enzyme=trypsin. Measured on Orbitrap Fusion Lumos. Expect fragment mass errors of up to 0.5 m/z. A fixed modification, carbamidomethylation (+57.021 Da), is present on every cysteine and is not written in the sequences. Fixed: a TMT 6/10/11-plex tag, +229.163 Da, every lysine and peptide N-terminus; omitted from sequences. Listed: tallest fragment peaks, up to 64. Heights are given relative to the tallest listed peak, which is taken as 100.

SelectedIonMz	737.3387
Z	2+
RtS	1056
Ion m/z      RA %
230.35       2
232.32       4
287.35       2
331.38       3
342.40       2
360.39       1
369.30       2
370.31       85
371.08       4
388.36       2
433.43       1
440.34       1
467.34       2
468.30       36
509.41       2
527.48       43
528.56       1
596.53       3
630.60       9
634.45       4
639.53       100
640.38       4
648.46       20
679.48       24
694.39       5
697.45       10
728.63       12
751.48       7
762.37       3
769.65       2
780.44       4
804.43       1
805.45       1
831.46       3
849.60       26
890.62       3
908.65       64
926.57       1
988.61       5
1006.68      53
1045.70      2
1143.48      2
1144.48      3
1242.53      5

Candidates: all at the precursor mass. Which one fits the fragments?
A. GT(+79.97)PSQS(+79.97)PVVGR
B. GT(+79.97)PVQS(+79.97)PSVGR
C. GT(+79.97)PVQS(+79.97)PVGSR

GT(+79.97)PSQS(+79.97)PVVGR, choice A. How many b and y ions match? 10 for A, 7 for B and 3 for C.

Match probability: 98%
Explained peaks:
y2+: 232.32
b1+: 287.35
y3+: 331.38
b2-H3PO4+: 370.31
a2+: 440.34
b3-H3PO4+: 467.34
b2+: 468.30
y5+: 527.48
y5+ isotope: 528.56
y6-H3PO4+: 596.53
b4-H2O+: 634.45
y6+: 694.39
prec-H2O++: 728.63
b5-H2O+: 762.37
b5+: 780.44
b6-H3PO4+: 849.60
y9-H3PO4+: 908.65
y9-H2O+: 988.61
y9+: 1006.68
b8-H3PO4+: 1045.70
b8+: 1143.48
b9-H3PO4+: 1144.48
b9+: 1242.53